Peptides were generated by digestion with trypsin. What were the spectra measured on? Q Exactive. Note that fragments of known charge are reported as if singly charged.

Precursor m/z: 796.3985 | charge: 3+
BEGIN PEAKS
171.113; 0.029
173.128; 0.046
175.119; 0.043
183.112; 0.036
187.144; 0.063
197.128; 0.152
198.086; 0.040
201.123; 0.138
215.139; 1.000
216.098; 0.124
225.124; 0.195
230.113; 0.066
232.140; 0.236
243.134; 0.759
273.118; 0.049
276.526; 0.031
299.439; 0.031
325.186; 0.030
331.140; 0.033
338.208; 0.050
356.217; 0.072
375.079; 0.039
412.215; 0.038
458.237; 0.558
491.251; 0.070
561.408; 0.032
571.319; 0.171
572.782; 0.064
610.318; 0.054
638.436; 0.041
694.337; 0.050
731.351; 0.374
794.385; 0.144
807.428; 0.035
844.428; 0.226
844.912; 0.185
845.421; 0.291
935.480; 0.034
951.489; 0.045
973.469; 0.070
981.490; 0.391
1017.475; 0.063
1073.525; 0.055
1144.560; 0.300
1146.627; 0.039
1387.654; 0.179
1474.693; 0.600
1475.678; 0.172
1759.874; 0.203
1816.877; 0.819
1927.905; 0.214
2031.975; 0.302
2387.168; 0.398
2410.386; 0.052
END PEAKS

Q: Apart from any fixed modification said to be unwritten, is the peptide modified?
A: Yes, it carries carbamidomethylation on C16.

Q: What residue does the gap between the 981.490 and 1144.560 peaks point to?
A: A difference of 163.070 is observed; it matches tyrosine (Y), residue mass 163.063.

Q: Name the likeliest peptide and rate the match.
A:
  ELLSQGATLSGWYHLC(cam)LPEGR, probability 0.99

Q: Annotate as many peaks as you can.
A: internal-LS-28 at 173.13 | y1 at 175.12 | internal-LS-18 at 183.11 | internal-SQ-18 at 198.09 | internal-LS at 201.12 | a2 at 215.14 | internal-SQ at 216.10 | b2-18 at 225.12 | internal-GAT at 230.11 | y2 at 232.14 | b2 at 243.13 | internal-SQG at 273.12 | internal-SGW at 331.14 | b3-18 at 338.21 | b3 at 356.22 | y4 at 458.24 | y8^2 at 491.25 | b5 at 571.32 | y9^2 at 572.78 | b6-18 at 610.32 | y11^2 at 694.34 | y6 at 731.35 | y13^2 at 794.39 | y7 at 844.43 | y14^2 at 844.91 | y14^2 13C at 845.42 | y8 at 981.49 | y9 at 1144.56 | y11 at 1387.65 | y12 at 1474.69 | y15 at 1759.87 | b16 at 1816.88 | y17-17 at 1927.91 | y18 at 2031.98

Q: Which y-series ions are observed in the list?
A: y1, y2, y4, y6, y7, y8, y9, y11, y12, y13, y14, y15 and y18.

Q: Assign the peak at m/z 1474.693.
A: The m/z 1474.693 peak is y12, meaning the last 12 residues (SGWYHLCLPEGR), charge 1+.

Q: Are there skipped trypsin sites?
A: No, none.